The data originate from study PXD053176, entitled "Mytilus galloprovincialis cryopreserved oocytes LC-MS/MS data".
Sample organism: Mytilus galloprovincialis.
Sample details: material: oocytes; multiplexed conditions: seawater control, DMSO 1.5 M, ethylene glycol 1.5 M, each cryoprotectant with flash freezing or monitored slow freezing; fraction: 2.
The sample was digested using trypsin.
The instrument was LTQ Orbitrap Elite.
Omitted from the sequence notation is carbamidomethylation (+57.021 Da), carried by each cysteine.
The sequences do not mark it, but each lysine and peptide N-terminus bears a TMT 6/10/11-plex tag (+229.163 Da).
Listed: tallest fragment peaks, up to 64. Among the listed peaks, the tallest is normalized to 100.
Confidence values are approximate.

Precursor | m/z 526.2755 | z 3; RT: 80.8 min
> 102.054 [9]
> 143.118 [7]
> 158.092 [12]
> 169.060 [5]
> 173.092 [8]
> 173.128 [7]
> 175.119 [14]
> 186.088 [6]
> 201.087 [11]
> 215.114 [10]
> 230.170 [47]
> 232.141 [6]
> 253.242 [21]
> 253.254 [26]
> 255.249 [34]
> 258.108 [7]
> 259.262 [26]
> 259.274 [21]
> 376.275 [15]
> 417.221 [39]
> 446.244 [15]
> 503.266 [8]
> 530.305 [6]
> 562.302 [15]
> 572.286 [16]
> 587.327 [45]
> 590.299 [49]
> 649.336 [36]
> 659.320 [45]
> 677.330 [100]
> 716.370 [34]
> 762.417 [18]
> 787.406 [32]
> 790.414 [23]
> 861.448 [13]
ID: SEGSSIAEGIGQGR
Assignment confidence: 99%
Modifications: only the fixed ones
Chemical formula: C61[13C]4H110N19[15N]O25
Calculated mass: 1575.8056 Da
Precursor error: -0.6 ppm
Matched intensity: 79%
Cleavages seen: 11 of 13
Protein: Cysteine synthase 1 (MGAL_10B017601, A0A8B6CM37)
Precursor neutral mass: 1575.805 Da
Order not fixed by the main ion series: S1-E2, G11-Q12
Ions assigned: imm. E at 102.054, y1-NH3 at 158.092, int AE-CO at 173.092, y1 at 175.119, int GQ at 186.088, int AE at 201.087, y2-NH3 at 215.114, tag ion at 230.170, y2 at 232.141, int AEG at 258.108, y4 at 417.221, b2 at 446.244, b3 at 503.266, y5 at 530.305, a4 at 562.302, b4-H2O at 572.286, y6 at 587.327, b4 at 590.299, a5 at 649.336, b5-H2O at 659.320, b5 at 677.330, y7 at 716.370, a6 at 762.417, y8 at 787.406, b6 at 790.414, b7 at 861.448